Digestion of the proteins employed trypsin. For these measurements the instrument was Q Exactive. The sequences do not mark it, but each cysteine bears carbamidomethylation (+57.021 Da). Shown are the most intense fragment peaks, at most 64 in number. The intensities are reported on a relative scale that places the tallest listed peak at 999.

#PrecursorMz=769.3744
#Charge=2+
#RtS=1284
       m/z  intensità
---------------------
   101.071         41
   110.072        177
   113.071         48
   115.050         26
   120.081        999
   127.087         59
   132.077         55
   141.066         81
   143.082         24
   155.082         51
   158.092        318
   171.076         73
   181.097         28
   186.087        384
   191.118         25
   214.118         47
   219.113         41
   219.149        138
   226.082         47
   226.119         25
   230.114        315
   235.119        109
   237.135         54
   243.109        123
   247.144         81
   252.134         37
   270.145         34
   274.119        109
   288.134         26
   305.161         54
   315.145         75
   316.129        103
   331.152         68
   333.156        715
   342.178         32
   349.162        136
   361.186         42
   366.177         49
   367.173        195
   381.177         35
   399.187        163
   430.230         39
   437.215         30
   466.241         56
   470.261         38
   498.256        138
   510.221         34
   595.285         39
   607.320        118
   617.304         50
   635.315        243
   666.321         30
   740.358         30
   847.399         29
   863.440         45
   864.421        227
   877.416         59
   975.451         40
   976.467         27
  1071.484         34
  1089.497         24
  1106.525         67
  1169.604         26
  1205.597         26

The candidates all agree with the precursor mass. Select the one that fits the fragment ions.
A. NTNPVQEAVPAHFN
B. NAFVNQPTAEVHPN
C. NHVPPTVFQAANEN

It's B: NAFVNQPTAEVHPN.

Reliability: very strong, 99%
Assignments: imm F (120.081) | b3 (333.156) | b2 (186.087) | a2 (158.092) | y2 (230.114) | int PTAEVH (635.315) | y8 (864.421) | y3 (367.173) | imm H (110.072) | int PTAE (399.187) | int PTAEV (498.256) | int FV-CO (219.149) | y3-H2O (349.162) | int NQ (243.109) | int HP (235.119) | b3-NH3 (316.129) | int FV (247.144) | b3-H2O (315.145) | y10 (1106.525) | y4 (466.241) | a3 (305.161) | int VH (237.135) | int EVH (366.177) | int VN (214.118) | int FVN (361.186) | int AF (219.113) | imm Q (101.071) | y9-NH3 (975.451) | y5 (595.285) | int PTA-H2O (252.134) | int PTA (270.145) | int VNQ (342.178) | y6 (666.321) | int AEVH (437.215) | y8-NH3 (847.399) | y11 (1205.597) | y1-H2O (115.050) | int QP (226.119) | int AF-CO (191.118) | y10-NH3 (1089.497)